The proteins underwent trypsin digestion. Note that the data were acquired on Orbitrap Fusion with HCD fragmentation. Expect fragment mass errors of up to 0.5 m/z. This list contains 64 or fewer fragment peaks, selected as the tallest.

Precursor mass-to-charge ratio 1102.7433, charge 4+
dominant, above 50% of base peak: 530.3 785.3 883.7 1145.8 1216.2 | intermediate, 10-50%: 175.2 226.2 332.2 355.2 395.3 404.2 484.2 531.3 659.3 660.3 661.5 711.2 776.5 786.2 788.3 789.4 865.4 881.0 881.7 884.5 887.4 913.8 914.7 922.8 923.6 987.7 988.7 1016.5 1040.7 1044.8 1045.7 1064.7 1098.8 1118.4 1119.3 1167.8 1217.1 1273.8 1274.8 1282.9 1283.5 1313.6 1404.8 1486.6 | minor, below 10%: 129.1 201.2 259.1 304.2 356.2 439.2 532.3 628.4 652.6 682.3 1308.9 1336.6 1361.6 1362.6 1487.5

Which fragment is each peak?
530.3 y4+; 1167.8 b19++; 1282.9 b21++; 1118.4 b18++; 788.3 y6+; 1016.5 y8+; 659.3 y5+; 987.7 b15++ or y16++; 1273.8 b21-H2O++; 531.3 y4+ isotope; 887.4 y7+; 661.5 b5+; 789.4 y6+ isotope; 660.3 y5+ isotope; 175.2 y1+; 304.2 y2+; 1361.6 y11+

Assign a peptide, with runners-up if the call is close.
FYVHNDIFRYQDEVFGGFVTEPQEESEEEVEEPEER 99%

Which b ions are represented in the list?
b5, b18, b19 and b21.

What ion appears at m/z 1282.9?
For m/z 1282.9, the assignment is b21++: the first 21 residues (FYVHNDIFRYQDEVFGGFVTE), charge 2+.

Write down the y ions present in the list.
y1, y2, y4, y5, y6, y7, y8 and y11.